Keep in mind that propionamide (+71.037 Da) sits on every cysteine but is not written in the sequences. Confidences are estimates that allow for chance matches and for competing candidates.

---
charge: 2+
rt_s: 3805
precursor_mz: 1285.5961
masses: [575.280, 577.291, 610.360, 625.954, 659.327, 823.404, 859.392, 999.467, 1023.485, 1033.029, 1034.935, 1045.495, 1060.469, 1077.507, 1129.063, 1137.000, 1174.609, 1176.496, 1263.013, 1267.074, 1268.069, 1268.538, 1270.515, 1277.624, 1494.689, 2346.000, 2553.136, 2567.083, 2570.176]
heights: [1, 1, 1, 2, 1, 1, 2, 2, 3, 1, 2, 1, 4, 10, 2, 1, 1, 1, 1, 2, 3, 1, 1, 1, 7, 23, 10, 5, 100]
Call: NAEFLTCNIPTSNASNNMVTTEK (60%)
Observed mass: 2569.178 Da
Annotated peaks: 575.280 [b5], 1023.485 [y9], 1060.469 [b9-17], 1077.507 [b9], 2570.176 [parent]

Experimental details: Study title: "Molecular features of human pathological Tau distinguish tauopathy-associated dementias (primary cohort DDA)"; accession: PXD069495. The analysed material came from Homo sapiens. Pathological Tau was isolated from post-mortem brains of people with different tauopathies (Alzheimer disease, familial AD, chronic traumatic encephalopathy, corticobasal degeneration, Pick's disease, progressive supranuclear palsy, dementia with Lewy bodies) and healthy controls to map disease-specific post-translational modifications. This subset holds data-dependent acquisition runs of sarkosyl-insoluble Tau fractions from Alzheimer disease and chronic traumatic encephalopathy cases. Protease for the digest: trypsin. What were the spectra measured on? timsTOF Pro.